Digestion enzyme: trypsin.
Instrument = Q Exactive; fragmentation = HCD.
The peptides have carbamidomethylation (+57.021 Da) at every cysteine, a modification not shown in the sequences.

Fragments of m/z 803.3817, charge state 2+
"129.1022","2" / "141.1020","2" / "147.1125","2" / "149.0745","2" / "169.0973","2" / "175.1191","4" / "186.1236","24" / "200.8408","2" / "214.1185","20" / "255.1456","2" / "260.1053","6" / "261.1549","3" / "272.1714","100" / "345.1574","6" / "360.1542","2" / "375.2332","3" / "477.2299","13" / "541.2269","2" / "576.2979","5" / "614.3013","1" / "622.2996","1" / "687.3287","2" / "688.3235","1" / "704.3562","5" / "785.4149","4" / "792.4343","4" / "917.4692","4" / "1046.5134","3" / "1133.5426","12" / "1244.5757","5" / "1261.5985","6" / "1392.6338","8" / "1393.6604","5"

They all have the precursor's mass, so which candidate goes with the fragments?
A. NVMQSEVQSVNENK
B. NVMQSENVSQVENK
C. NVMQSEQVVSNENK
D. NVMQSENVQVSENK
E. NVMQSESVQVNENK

Candidate D.

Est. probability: 0.99
Marked peaks:
147.1125,y1
261.1549,y2
477.2299,y4
576.2979,y5
704.3562,y6
917.4692,y8
1046.5134,y9
1133.5426,y10
1261.5985,y11
1392.6338,y12
214.1185,b2
345.1574,b3
129.1022,y1-H2O
687.3287,y6-NH3
785.4149,y7-H2O
1244.5757,y11-NH3
622.2996,y11-H2O++
186.1236,a2
260.1053,int MQ